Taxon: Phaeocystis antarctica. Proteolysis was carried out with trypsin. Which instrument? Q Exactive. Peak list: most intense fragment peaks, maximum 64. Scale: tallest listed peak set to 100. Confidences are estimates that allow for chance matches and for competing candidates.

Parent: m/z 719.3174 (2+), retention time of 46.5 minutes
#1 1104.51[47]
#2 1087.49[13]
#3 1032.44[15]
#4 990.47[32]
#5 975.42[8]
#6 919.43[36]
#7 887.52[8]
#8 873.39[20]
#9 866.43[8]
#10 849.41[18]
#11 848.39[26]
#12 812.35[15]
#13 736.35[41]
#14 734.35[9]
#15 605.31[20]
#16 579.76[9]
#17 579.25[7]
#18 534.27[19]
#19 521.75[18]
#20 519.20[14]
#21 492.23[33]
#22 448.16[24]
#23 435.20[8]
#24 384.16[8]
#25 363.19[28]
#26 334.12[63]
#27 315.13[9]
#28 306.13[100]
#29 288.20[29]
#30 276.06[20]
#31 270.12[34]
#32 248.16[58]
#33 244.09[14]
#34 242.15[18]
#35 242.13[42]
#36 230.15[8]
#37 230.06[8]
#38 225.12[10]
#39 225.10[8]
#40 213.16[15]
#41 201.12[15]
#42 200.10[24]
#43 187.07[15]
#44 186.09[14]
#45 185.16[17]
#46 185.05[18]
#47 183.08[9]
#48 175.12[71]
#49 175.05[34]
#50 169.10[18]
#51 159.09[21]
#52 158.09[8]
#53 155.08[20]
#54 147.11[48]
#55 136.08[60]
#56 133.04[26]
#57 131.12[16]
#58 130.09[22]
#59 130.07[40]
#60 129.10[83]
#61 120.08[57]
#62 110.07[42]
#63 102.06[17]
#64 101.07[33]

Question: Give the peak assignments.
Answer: 306.13 a2; 129.10 y1-H2O; 334.12 b2; 248.16 y2; 147.11 y1; 1104.51 y10; 919.43 y8; 270.12 b2-CH4SO; 492.23 y4; 990.47 y9; 363.19 y3; 848.39 y7; 448.16 b3; 130.09 y1-NH3; 159.09 W immonium; 605.31 y5; 102.06 E immonium; 519.20 b4; 1087.49 y10-NH3; 315.13 internal-ANE; 734.35 y6; 384.16 b3-CH4SO; 230.15 y2-H2O

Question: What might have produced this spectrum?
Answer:
#1 M(ox)WNAANELEDTK	almost certain, 99%